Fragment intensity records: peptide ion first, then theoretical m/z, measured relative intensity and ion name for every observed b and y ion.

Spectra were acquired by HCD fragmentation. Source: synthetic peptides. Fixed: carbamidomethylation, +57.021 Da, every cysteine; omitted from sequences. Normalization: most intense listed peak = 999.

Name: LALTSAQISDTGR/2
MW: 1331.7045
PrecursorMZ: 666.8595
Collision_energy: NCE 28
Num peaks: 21
175.119 162 y1
185.128 632 b2
232.140 73 y2
298.213 279 b3
333.188 206 y3
388.698 29 y7 2+
399.260 235 b4
448.215 132 y4
486.292 59 b5
518.257 132 y10 2+
535.247 632 y5
557.329 73 b6
574.799 279 y11 2+
648.331 514 y6
685.388 132 b7
776.390 602 y7
847.427 602 y8
934.459 984 y9
1035.506 999 y10
1148.591 279 y11
1219.628 59 y12

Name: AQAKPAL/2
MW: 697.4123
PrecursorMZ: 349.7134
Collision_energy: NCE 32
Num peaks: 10
132.102 120 y1
200.103 160 b2
203.139 70 y2
248.648 10 b5 2+
271.140 20 b3
300.192 999 y3
428.287 90 y4
496.288 30 b5
499.324 120 y5
567.325 20 b6

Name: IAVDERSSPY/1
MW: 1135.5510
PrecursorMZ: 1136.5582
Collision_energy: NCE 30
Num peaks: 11
185.128 20 b2
279.134 60 y2
366.166 10 y3
399.224 20 b4
609.299 140 y5
684.367 110 b6
738.342 999 y6
771.400 30 b7
853.369 30 y7
858.432 80 b8
955.484 30 b9

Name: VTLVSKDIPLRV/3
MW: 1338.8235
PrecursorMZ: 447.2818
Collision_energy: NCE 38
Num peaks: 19
201.123 200 b2
242.666 110 y4 2+
274.187 50 y2
314.207 60 b3
387.271 130 y3
413.276 10 b4
420.769 90 y7 2+
464.285 150 y8 2+
484.324 999 y4
513.819 70 y9 2+
570.361 40 y10 2+
597.408 609 y5
620.885 30 y11 2+
628.403 20 b6
712.435 500 y6
743.430 50 b7
840.530 120 y7
927.562 460 y8
1026.631 120 y9

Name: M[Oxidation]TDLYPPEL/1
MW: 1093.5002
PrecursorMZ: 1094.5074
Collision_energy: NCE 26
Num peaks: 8
249.090 10 b2
358.197 30 y3
364.117 20 b3
455.250 999 y4
477.201 90 b4
618.313 50 y5
640.265 70 b5
737.317 20 b6

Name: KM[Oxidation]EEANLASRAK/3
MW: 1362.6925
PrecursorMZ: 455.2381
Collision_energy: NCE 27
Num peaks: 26
147.113 20 y1
231.145 20 y4 2+
266.664 110 y5 2+
267.615 20 b4 2+
276.138 20 b2
303.134 30 b5 2+
323.206 120 y6 2+
360.155 80 b6 2+
374.251 30 y3
380.227 40 y7 2+
405.180 20 b3
415.746 20 y8 2+
416.697 40 b7 2+
461.283 669 y4
480.267 10 y9 2+
532.320 999 y5
534.223 150 b4
544.788 50 y10 2+
573.782 20 b10 2+
605.260 230 b5
609.301 30 b11 2+
618.306 130 y11 2+
645.404 180 y6
719.303 400 b6
759.447 40 y7
832.387 60 b7

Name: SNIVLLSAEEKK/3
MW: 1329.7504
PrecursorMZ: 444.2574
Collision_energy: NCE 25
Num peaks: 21
147.113 70 y1
202.082 769 b2
275.208 110 y2
302.669 30 y5 2+
315.166 140 b3
346.185 100 y6 2+
402.727 210 y7 2+
404.250 40 y3
414.235 70 b4
459.269 999 y8 2+
508.803 629 y9 2+
527.319 50 b5
533.293 60 y4
565.345 579 y10 2+
604.330 140 y5
622.366 100 y11 2+
640.403 10 b6
691.362 769 y6
804.446 460 y7
917.530 310 y8
1016.599 50 y9